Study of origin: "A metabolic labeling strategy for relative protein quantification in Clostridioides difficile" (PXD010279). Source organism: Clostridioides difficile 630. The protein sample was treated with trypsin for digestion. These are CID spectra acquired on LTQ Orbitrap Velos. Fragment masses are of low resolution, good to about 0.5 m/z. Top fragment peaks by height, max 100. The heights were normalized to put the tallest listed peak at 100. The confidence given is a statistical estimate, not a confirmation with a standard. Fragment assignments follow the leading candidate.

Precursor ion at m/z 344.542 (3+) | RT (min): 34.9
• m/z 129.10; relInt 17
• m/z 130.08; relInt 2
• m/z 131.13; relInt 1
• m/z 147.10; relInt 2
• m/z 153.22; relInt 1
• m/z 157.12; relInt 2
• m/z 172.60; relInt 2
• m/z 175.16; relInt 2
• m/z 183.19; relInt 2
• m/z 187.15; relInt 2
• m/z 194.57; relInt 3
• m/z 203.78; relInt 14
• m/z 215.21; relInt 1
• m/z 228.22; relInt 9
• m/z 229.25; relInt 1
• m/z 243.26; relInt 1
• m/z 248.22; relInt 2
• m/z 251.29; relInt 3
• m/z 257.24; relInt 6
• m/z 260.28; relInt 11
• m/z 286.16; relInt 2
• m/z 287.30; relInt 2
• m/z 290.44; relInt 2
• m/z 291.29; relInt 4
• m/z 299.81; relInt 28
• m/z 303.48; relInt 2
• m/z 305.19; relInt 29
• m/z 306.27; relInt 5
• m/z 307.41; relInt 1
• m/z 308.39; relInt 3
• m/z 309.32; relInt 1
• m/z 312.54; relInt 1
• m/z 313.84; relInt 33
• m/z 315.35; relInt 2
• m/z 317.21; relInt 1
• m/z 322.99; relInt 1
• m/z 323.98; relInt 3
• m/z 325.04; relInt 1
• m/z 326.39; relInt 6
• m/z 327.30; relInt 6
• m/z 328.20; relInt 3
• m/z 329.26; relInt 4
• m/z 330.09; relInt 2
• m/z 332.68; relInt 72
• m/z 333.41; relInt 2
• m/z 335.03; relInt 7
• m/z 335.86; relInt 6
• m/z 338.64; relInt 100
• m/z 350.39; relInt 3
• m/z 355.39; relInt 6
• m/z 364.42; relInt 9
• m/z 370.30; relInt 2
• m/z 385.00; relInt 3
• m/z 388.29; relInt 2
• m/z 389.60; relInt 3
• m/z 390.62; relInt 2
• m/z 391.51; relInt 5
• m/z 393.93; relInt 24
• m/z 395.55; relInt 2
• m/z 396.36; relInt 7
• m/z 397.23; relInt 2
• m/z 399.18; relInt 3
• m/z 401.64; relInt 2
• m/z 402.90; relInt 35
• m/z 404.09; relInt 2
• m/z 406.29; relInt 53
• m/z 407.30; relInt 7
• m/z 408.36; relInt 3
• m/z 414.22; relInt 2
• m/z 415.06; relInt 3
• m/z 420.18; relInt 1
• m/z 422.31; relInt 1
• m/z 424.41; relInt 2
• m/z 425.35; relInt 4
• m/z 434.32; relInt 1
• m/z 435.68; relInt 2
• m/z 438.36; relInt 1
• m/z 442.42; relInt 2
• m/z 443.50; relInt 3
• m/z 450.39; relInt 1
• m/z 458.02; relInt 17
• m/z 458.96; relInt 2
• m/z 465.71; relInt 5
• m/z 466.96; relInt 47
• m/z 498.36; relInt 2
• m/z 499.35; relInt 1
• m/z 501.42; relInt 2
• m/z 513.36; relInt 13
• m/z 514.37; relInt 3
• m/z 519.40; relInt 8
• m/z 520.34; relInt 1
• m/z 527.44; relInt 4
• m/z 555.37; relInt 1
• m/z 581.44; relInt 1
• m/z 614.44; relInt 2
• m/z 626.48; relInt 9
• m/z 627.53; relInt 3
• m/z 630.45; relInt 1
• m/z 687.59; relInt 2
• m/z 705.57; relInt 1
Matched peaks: parent-H2O 3+ (338.64), y4 (406.29), y9 2+ (466.96), y8 2+ (402.90), b6 2+ (313.84), y3 (305.19), y8-H2O 2+ (393.93), y9-H2O 2+ (458.02), y1-H2O (129.10), y4 2+ (203.78), b5 (513.36), y5 2+ (260.28), b2 (228.22), b7 2+ (364.42), b6 (626.48), y5 (519.40), y4 13C (407.30), b5 2+ (257.24), b6 13C (627.53), b5 13C (514.37), y5 13C (520.34)
Putative IDs: {"VKVGELTTGK": "almost certain"}
Monoisotopic mass: 1030.6023 Da; Cleavages seen: 5 of 9; From protein: 30S ribosomal protein S1 (rpsA, Q18AI4); Position in protein: 24-33; Taxon: Clostridioides difficile; Measured neutral mass: 1030.604 Da